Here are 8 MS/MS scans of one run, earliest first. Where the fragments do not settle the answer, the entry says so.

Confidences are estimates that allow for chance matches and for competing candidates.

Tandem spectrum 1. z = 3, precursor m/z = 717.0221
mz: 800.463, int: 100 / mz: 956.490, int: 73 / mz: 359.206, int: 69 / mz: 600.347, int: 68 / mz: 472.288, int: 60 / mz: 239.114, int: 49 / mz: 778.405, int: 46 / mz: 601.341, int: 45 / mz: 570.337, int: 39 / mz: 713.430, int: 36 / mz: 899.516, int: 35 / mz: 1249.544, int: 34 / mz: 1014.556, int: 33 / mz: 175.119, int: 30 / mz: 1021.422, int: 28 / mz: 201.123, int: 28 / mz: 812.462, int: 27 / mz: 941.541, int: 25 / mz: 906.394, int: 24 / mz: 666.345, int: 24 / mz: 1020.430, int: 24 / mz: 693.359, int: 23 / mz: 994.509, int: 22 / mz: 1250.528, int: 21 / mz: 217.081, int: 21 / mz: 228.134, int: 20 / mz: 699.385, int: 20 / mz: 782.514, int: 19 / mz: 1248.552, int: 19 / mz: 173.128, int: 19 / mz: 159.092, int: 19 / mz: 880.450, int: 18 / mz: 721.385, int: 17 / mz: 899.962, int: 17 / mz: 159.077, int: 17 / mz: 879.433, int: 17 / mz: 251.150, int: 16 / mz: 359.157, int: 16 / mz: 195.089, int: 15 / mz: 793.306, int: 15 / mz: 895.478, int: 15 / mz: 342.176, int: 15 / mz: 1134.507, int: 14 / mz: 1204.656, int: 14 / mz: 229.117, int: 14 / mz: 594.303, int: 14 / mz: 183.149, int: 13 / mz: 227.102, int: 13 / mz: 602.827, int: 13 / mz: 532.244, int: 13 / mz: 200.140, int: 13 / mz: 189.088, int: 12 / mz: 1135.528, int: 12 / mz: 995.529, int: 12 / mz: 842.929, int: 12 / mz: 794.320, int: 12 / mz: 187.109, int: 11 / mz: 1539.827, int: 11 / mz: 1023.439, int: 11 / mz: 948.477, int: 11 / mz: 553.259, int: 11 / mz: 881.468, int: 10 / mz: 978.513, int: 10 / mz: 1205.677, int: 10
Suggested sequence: DAPDHQELN[Deamidated]LDVSLQLPSR selected as M+1
Chance of being right: 0.90
Modified residues: deamidation on N9
Molecular formula: C91H146N26O34
Calculated mass: 2147.0495 Da
Intensity explained: 34%
Bond coverage: 10 of 18
Precursor neutral mass: 2148.044 Da (M+1 peak)
Fragment assignments:
m/z 159.077: a2
m/z 175.119: y1
m/z 228.134: y4-NH3^2+
m/z 342.176: y3-NH3
m/z 359.206: y3
m/z 472.288: y4
m/z 600.347: y5
m/z 713.430: y6
m/z 793.306: b7
m/z 800.463: y7
m/z 906.394: b8
m/z 1014.556: y9
m/z 1021.422: b9
m/z 1134.507: b10

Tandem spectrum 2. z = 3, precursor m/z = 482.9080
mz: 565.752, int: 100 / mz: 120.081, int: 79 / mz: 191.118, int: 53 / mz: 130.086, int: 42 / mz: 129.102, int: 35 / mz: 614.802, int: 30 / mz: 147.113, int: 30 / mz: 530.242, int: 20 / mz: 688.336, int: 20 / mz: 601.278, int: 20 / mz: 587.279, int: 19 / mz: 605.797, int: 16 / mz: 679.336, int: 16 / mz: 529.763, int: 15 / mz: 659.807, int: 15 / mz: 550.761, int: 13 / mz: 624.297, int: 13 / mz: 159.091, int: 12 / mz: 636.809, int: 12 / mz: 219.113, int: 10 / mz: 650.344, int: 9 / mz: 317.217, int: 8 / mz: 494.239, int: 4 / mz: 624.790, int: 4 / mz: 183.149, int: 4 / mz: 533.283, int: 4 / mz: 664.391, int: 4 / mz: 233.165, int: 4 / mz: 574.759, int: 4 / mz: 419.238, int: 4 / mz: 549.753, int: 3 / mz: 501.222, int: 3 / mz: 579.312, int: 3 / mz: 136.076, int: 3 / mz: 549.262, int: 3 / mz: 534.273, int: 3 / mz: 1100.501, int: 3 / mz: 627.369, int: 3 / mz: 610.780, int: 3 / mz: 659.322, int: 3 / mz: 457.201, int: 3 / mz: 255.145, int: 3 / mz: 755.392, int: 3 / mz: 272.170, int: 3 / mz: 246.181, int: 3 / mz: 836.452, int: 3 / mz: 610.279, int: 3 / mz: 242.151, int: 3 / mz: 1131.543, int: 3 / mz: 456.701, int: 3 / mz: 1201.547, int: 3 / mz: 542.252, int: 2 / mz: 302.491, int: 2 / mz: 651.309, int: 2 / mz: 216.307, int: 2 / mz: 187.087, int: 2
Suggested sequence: unknown
Precursor neutral mass: 1445.702 Da

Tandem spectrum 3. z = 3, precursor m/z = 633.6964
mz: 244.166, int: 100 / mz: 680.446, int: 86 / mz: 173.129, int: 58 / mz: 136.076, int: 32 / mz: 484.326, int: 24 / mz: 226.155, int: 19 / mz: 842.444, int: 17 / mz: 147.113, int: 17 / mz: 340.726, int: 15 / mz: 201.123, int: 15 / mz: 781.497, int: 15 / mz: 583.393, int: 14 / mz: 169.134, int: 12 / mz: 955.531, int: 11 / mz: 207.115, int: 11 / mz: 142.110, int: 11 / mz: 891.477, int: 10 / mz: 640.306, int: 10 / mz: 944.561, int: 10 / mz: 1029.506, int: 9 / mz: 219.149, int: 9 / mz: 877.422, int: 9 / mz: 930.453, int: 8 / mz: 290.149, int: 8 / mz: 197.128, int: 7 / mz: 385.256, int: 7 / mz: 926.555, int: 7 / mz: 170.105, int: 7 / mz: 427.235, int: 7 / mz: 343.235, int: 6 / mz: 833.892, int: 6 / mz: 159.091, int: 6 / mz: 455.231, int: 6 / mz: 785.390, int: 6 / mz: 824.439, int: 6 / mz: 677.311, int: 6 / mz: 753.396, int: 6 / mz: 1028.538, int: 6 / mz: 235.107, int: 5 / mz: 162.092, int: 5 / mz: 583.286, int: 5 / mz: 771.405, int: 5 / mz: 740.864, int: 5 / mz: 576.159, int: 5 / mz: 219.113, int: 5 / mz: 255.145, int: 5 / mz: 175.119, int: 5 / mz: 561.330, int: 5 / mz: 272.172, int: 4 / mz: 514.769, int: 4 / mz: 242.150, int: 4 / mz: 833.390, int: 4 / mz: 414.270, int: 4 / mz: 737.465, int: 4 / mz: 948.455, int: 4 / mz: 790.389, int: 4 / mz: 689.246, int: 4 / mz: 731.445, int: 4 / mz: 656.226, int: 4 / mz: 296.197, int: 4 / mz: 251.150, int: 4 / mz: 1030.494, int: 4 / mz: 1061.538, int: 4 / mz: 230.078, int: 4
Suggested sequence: Q[Deamidated]PFVQGLALYTPVVLPR
Chance of being right: 0.70
Lower-ranked matches: QPFVQ[Deamidated]GLALYTPVVLPR, 0.25
Precursor neutral mass: 1898.067 Da
Fragment assignments (top candidate):
m/z 136.076: immonium Y
m/z 175.119: y1
m/z 242.150: internal-GLA
m/z 255.145: y2-NH3
m/z 272.172: y2
m/z 296.197: internal-PVV
m/z 340.726: y6^2+
m/z 385.256: y3
m/z 455.231: b4-H2O
m/z 484.326: y4
m/z 583.286: b5-H2O
m/z 583.393: y5
m/z 640.306: b6-H2O
m/z 680.446: y6
m/z 753.396: b7-H2O
m/z 771.405: b7
m/z 781.497: y7
m/z 824.439: b8-H2O
m/z 842.444: b8
m/z 926.555: y8-H2O
m/z 944.561: y8
m/z 955.531: b9

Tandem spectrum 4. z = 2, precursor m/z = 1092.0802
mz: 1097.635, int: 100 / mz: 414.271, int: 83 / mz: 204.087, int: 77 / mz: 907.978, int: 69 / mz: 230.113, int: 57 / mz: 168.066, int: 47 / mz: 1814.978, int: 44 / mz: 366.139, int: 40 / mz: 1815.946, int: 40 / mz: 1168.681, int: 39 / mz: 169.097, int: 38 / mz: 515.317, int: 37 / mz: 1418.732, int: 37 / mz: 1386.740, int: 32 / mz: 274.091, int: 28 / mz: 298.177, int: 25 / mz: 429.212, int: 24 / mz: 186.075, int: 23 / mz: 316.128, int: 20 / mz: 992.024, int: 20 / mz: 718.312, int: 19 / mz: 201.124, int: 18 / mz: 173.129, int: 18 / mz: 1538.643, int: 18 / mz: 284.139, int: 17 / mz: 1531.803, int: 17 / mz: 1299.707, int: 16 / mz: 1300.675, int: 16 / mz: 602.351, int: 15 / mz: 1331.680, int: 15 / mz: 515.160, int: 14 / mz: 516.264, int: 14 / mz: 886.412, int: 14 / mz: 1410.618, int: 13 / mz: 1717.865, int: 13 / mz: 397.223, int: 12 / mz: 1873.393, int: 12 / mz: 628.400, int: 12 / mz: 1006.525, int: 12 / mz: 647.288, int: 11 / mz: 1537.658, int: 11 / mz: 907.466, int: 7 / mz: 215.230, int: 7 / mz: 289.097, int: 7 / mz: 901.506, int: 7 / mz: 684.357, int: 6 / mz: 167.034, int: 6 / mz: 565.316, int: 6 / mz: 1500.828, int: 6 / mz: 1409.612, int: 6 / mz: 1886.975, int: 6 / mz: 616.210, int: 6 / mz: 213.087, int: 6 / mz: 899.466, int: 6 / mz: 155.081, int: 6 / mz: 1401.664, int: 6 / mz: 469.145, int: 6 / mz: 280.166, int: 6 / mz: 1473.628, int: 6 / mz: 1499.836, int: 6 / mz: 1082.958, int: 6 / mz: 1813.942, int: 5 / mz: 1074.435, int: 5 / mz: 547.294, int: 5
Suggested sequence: SLPAPWLSM[Dioxidation]APVSWITPGLK
Chance of being right: 0.65
Lower-ranked matches: SLPAPW[Dioxidation]LSMAPVSWITPGLK, 0.20
Precursor neutral mass: 2182.146 Da
Fragment assignments (top candidate):
m/z 155.081: internal-PG
m/z 169.097: internal-PA
m/z 173.129: a2
m/z 201.124: b2
m/z 280.166: b3-H2O
m/z 284.139: internal-PW
m/z 298.177: b3
m/z 397.223: internal-PWL
m/z 414.271: y4
m/z 515.317: y5
m/z 565.316: internal-PAPWL
m/z 628.400: y6
m/z 647.288: internal-PWLSM[Dioxidation]
m/z 899.466: y16-NH3^2+
m/z 901.506: y8
m/z 907.978: y16^2+
m/z 992.024: y18^2+
m/z 1097.635: y10
m/z 1168.681: y11
m/z 1331.680: y12
m/z 1418.732: y13
m/z 1531.803: y14
m/z 1717.865: y15
m/z 1814.978: y16

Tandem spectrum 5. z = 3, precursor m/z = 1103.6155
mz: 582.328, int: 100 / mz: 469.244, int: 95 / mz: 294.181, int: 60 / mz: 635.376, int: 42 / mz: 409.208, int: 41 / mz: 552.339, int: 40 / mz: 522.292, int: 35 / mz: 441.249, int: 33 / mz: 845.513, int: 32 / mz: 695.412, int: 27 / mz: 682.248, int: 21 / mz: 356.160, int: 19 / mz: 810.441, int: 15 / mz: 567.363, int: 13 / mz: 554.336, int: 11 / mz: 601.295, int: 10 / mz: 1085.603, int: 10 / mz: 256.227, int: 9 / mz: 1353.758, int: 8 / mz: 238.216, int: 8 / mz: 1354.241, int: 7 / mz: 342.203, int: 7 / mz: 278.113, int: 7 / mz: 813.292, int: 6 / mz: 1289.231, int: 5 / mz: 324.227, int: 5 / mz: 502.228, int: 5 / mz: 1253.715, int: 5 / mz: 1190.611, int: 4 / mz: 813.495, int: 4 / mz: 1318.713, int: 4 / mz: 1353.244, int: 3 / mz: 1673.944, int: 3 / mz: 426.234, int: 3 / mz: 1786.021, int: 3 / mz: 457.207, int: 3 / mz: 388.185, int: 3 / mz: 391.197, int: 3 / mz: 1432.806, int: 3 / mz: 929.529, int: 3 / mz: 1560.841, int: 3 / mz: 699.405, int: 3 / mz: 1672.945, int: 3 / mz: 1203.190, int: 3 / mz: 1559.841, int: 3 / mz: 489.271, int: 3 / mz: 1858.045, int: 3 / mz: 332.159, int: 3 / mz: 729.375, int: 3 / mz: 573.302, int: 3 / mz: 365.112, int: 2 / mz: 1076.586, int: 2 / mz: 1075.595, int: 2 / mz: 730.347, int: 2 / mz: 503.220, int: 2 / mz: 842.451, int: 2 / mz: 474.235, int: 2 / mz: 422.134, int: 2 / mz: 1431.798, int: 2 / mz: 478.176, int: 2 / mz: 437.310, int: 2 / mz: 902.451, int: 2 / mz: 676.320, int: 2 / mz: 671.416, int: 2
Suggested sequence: DLKIVVLM[Oxidation]LTGEVPEQQLEEAQRVILQAK selected as M+2
Chance of being right: 0.30
Lower-ranked matches: FVYFGLAAGLKFVGFIFIFLAWYSIKYK, 0.20
Precursor neutral mass: 3307.825 Da (M+2 peak)
Fragment assignments (top candidate):
m/z 552.339: b5-NH3
m/z 699.405: y12^2+
m/z 1076.586: b19^2+
m/z 1318.713: b23^2+

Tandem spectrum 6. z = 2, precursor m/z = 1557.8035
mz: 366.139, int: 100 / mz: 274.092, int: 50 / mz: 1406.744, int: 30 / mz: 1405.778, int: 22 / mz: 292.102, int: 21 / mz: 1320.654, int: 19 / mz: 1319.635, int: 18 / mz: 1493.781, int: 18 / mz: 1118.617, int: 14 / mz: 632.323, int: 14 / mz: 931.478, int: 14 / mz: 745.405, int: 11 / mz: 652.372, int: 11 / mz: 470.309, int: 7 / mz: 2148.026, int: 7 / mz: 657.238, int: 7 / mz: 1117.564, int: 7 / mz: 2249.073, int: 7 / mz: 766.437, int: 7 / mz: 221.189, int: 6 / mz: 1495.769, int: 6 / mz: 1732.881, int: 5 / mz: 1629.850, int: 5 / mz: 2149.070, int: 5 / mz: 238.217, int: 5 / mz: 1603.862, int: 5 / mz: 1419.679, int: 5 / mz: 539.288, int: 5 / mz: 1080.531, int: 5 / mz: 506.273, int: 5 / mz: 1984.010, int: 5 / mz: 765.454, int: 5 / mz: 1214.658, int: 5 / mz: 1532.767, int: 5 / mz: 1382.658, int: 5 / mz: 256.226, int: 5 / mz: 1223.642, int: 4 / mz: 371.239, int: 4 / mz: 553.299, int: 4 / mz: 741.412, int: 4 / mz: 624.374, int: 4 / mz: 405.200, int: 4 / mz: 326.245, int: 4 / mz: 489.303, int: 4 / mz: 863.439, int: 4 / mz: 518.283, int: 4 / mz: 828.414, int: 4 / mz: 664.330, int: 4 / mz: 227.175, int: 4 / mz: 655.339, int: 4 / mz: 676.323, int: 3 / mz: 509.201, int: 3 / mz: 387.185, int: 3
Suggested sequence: LLVYYIVTGEQ[Deamidated]TAELVSDSVWLNIEEK selected as M+2
Chance of being right: 0.90
Modified residues: deamidation on Q11
Molecular formula: C143H222N30O47
Calculated mass: 3111.5904 Da
Intensity explained: 22%
Bond coverage: 13 of 26
Precursor neutral mass: 3113.592 Da (M+2 peak)
Fragment assignments:
m/z 227.175: b2
m/z 326.245: b3
m/z 387.185: y3-H2O
m/z 405.200: y3
m/z 489.303: b4
m/z 518.283: y4
m/z 539.288: internal-LVYY
m/z 624.374: a5
m/z 632.323: y5
m/z 652.372: b5
m/z 745.405: y6
m/z 765.454: b6
m/z 931.478: y7
m/z 1319.635: y11
m/z 2148.026: y19
m/z 2249.073: y20

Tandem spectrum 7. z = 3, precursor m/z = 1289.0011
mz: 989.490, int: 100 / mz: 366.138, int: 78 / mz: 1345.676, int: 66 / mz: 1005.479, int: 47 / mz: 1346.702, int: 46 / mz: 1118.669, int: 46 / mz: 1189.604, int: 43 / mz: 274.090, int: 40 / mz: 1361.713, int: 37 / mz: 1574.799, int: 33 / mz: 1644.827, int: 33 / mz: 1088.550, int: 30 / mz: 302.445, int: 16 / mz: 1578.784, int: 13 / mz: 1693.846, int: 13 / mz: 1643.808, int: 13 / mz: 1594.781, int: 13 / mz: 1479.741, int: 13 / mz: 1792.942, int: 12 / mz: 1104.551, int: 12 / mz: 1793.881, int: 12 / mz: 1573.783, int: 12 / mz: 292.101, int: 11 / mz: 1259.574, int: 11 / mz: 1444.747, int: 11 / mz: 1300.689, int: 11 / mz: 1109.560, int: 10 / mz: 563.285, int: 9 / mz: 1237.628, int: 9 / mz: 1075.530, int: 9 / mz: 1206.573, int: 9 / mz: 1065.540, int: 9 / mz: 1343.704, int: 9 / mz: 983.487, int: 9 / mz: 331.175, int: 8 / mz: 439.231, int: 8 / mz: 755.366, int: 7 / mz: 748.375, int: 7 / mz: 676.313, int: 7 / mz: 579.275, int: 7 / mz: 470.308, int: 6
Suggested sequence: not identified
Precursor neutral mass: 3863.981 Da

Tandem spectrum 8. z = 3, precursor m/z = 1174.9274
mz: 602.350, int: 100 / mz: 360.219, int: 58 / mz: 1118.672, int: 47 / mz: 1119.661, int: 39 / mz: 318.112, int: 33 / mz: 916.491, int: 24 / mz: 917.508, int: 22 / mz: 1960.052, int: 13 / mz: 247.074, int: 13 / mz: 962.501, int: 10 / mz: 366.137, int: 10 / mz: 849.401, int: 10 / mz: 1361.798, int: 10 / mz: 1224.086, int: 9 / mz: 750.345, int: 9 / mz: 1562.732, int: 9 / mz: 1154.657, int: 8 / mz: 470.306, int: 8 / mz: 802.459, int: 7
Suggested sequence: DMALTAFVLISLQEAKDIC[Carbamidomethyl]EEQVN[Deamidated]SLPGSITK selected as M+1
Chance of being right: 0.80
Precursor neutral mass: 3521.760 Da (M+1 peak)
Fragment assignments:
m/z 247.074: b2
m/z 318.112: b3
m/z 602.350: y6
m/z 750.345: b7
m/z 802.459: y8
m/z 849.401: b8
m/z 917.508: y9
m/z 962.501: b9
m/z 1224.086: y22^2+
m/z 1562.732: y14
m/z 1960.052: b18

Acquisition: The sample analysed here came from Homo sapiens. Plasma depleted of six abundant proteins (Hu6 affinity cartridge), short SDS-PAGE migration, single band excised, trypsin digestion, label-free LC-MS/MS on Q Exactive HF. Sample details: material: depleted plasma; treatment: adalimumab; clinical group: axial spondyloarthritis, non-responder. Protein digestion was performed with trypsin. The experiment used Q Exactive HF as its mass spectrometer.